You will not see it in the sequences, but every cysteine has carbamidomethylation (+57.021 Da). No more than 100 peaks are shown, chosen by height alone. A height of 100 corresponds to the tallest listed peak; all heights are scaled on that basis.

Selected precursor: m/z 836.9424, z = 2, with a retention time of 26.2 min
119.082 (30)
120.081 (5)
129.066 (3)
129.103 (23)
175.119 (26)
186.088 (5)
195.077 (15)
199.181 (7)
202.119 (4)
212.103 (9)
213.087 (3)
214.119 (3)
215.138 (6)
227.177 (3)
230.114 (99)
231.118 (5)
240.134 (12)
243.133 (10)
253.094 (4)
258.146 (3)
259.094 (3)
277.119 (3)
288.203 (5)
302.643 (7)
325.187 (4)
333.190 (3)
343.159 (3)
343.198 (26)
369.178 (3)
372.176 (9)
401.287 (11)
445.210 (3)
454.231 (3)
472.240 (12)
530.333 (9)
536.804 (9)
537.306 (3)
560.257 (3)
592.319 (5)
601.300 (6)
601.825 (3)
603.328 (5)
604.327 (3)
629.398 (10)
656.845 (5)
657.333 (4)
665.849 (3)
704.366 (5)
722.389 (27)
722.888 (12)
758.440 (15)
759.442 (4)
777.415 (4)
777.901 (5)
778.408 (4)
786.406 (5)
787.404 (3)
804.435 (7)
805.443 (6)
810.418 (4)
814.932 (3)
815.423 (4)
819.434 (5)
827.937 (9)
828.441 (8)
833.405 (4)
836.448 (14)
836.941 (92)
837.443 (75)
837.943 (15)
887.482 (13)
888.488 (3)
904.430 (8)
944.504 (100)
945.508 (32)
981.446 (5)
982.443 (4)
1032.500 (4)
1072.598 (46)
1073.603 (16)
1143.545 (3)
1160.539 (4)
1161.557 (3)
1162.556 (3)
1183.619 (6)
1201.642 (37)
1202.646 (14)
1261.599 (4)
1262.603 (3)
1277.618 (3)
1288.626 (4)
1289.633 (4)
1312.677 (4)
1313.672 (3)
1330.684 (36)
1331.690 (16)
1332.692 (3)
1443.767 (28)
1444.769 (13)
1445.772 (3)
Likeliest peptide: TQLEEKGEEVELIR (0.99)
Calculated monoisotopic mass: 1671.8679 Da; Backbone bonds with an ion: 12 of 13; From protein: 6-phosphogluconate dehydrogenase, decarboxylating (EmuJ_000846400, A0A068Y8L0); Observed mass: 1671.870 Da; Order not shown by the fragments: T1-Q2
Labelled peaks: 175.119 = y1, 199.181 = internal-LI-CO, 202.119 = a2, 212.103 = b2-H2O, 213.087 = b2-NH3, 215.138 = internal-LE-CO, 227.177 = internal-LI, 230.114 = b2, 231.118 = b2 M+1, 240.134 = internal-EK-H2O, 243.133 = internal-LE, 258.146 = internal-EK, 259.094 = internal-EE, 288.203 = y2, 325.187 = b3-H2O, 343.198 = b3, 372.176 = internal-LEE, 401.287 = y3, 454.231 = b4-H2O, 472.240 = b4, 530.333 = y4, 536.804 = y9 2+, 537.306 = y9 2+ M+1, 592.319 = y10-H2O 2+, 629.398 = y5, 656.845 = y11-H2O 2+, 657.333 = y11-NH3 2+, 665.849 = y11 2+, 722.389 = y12 2+, 722.888 = y12 2+ M+1, 758.440 = y6, 759.442 = y6 M+1, 777.415 = y13-H2O 2+, 777.901 = y13-NH3 2+, 778.408 = y13-NH3 2+ M+1, 786.406 = b7, 787.404 = b7 M+1, 827.937 = p-H2O 2+, 828.441 = p-H2O 2+ M+1, 836.941 = p 2+, 837.443 = p 2+ M+1, 837.943 = p 2+ M+2, 887.482 = y7, 888.488 = y7 M+1, 944.504 = y8, 945.508 = y8 M+1, 1072.598 = y9, 1073.603 = y9 M+1, 1143.545 = b10, 1201.642 = y10, 1202.646 = y10 M+1, 1312.677 = y11-H2O, 1313.672 = y11-H2O M+1, 1330.684 = y11, 1331.690 = y11 M+1, 1332.692 = y11 M+2, 1443.767 = y12, 1444.769 = y12 M+1, 1445.772 = y12 M+2

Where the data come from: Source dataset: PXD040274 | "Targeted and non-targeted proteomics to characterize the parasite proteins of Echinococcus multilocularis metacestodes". In terms of species, the sample is from Echinococcus multilocularis. Sample conditions: material: metacestode vesicle tissue; method: nanoLC C18, Q Exactive, data-dependent label-free. Proteolysis: trypsin. Fragmentation by HCD.